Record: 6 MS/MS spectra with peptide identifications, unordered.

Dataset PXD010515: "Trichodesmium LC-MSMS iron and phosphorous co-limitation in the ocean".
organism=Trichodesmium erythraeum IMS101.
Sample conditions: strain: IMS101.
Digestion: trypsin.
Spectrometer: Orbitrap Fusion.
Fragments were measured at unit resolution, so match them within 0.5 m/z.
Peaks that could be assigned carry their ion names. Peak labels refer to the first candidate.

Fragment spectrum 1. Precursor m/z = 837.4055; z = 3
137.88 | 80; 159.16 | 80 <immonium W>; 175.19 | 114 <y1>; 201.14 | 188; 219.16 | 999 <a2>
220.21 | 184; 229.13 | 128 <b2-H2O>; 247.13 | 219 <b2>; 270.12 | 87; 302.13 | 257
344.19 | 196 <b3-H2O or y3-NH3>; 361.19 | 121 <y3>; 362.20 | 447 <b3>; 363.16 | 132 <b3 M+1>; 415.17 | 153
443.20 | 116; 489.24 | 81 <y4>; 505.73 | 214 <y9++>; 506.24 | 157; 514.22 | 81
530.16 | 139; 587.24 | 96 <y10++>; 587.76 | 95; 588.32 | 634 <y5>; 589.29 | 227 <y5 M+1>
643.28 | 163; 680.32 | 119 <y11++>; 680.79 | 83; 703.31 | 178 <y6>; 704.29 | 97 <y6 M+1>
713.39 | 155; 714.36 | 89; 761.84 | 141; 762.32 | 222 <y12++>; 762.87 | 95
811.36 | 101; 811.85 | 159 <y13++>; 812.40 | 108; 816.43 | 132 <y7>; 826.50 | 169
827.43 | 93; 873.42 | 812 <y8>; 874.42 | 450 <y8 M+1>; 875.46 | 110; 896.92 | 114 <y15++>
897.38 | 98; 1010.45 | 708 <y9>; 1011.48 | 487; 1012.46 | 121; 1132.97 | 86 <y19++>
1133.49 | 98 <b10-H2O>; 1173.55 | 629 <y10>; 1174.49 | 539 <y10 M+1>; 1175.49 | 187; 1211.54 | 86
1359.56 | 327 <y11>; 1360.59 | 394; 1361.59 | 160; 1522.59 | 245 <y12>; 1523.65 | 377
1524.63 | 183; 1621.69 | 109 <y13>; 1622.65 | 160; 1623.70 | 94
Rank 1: FVDLDEGIVYWYHGIDVQGER (very high)
Molecular formula: C116H164N28O35
Monoisotopic mass: 2509.1914 Da
Precursor error: +1.3 ppm
Order not shown by the fragments: F1-V2, L4-E6, G7-I8, G19-E20

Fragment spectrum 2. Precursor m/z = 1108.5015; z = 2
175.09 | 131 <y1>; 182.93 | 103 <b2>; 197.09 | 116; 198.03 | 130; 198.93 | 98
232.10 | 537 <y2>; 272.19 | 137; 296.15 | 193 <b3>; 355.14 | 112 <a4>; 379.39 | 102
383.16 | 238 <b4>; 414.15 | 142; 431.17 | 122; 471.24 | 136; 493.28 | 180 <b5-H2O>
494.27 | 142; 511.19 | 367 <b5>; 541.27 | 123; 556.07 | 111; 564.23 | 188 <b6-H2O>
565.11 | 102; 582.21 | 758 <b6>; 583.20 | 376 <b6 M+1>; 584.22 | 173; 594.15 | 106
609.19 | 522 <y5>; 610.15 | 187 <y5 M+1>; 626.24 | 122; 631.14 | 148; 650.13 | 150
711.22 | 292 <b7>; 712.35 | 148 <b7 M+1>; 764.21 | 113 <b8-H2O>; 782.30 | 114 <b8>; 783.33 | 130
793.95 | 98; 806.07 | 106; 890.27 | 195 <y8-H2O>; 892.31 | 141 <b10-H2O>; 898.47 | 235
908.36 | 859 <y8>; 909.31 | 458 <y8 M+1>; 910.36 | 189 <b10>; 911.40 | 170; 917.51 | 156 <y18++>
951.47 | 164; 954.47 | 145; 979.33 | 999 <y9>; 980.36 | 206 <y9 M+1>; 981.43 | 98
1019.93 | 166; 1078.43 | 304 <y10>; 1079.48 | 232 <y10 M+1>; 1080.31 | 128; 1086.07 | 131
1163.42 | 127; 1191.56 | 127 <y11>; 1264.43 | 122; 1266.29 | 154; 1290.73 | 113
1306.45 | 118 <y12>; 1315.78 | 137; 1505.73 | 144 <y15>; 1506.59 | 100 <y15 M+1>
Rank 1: (-17.03)-QALSQAEAGADIVAPSDMMDGR (very high)
Molecular formula: C90H146N26O35S2
Monoisotopic mass: 2214.9885 Da
Precursor error: -0.0 ppm
Order not shown by the fragments: Q1-A2, G9-A10, P15-D17, M18-D20

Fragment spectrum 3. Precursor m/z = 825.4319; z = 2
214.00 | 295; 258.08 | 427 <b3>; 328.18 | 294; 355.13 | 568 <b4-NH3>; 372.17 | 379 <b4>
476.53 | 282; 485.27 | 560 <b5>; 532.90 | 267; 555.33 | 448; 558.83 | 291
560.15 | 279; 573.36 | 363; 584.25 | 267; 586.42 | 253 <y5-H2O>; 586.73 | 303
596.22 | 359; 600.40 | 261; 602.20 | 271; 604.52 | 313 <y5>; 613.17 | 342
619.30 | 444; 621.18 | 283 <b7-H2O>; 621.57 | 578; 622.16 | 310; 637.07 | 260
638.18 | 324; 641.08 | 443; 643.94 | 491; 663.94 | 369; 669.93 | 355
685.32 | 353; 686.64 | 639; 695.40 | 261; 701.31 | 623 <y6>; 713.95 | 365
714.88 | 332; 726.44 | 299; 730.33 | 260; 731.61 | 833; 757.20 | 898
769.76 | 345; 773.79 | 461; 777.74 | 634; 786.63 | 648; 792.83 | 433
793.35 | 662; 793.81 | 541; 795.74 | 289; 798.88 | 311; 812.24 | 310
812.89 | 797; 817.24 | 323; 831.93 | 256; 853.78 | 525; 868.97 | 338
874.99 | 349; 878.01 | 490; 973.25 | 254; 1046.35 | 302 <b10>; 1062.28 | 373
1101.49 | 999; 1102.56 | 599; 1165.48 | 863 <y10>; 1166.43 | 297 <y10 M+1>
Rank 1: SAVNIPGM(+15.99)YPDTLKK (high)
Molecular formula: C73H120N18O23S
Monoisotopic mass: 1648.8494 Da
Precursor error: -0.1 ppm
Order not shown by the fragments: S1-V3, P6-Y9, D11-K15

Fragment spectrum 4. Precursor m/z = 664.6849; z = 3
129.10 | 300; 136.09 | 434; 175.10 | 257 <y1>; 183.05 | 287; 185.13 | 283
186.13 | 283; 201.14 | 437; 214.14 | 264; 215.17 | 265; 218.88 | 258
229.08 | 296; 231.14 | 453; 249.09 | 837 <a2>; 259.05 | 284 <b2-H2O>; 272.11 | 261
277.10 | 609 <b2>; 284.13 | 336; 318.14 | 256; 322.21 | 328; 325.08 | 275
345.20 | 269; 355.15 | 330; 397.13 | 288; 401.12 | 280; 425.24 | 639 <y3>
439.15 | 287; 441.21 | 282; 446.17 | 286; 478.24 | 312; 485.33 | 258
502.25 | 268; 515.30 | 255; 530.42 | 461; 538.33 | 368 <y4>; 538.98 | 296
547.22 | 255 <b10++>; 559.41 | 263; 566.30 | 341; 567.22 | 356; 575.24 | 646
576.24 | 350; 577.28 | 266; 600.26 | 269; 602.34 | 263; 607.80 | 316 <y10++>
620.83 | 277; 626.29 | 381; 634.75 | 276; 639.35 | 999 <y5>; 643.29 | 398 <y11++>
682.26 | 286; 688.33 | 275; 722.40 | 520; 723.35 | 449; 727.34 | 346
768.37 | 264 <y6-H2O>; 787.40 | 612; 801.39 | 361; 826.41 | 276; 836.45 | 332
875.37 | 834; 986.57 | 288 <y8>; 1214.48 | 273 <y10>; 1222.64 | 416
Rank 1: EFFVALANNSLM(+15.99)TLHIR (very high)
Molecular formula: C90H142N24O25S
Monoisotopic mass: 1991.0299 Da
Precursor error: +1.5 ppm
Order not shown by the fragments: E1-F2, F3-L6, L11-M12, H15-I16

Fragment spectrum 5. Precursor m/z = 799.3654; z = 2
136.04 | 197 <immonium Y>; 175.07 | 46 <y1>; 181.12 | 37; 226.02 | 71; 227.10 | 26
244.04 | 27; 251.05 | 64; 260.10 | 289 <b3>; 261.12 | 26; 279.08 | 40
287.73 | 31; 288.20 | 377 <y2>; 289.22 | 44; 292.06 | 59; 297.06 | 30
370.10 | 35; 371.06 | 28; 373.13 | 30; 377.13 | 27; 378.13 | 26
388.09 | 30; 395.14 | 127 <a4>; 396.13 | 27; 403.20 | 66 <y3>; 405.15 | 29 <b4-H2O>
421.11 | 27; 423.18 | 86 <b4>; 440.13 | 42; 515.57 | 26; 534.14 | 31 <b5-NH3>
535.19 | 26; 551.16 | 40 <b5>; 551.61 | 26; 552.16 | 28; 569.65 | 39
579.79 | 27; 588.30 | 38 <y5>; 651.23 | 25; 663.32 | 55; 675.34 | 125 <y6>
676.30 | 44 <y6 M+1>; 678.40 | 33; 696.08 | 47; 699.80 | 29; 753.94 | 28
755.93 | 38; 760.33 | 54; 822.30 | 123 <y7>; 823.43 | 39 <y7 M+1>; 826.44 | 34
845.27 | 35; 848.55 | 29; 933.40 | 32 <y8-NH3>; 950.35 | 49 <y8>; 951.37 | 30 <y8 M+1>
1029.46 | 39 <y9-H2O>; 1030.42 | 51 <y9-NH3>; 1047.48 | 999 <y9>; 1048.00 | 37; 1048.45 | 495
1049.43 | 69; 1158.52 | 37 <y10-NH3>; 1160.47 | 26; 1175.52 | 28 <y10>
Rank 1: SGDYQPQFSNADIR (very high)
Molecular formula: C68H100N20O25
Monoisotopic mass: 1596.7168 Da
Precursor error: -0.4 ppm
Order not shown by the fragments: S1-D3, N10-A11

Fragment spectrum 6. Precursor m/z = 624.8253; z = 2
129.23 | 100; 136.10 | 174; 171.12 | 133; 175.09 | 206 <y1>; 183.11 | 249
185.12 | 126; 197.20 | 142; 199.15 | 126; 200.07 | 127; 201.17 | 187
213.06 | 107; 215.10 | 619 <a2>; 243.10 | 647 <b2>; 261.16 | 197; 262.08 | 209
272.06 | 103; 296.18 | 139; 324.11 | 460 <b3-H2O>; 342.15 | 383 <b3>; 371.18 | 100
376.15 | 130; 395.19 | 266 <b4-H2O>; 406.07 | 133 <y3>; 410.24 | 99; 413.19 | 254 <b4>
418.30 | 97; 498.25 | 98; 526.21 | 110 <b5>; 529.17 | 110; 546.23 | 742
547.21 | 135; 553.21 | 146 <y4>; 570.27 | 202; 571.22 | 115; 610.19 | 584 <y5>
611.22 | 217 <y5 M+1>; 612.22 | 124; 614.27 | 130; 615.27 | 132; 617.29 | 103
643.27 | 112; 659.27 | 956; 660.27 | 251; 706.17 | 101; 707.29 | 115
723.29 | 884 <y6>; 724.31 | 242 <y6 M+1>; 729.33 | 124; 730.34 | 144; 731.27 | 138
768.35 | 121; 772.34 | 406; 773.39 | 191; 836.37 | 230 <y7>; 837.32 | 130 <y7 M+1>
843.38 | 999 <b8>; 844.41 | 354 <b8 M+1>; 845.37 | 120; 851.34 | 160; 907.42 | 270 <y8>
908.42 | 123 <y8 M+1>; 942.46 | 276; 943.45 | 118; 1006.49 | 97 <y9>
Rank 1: ELVAIIGM(+15.99)AC(+57.02)R (very high)
Molecular formula: C52H93N15O16S2
Monoisotopic mass: 1247.6366 Da
Precursor error: -0.5 ppm
Order not shown by the fragments: E1-L2, A9-C10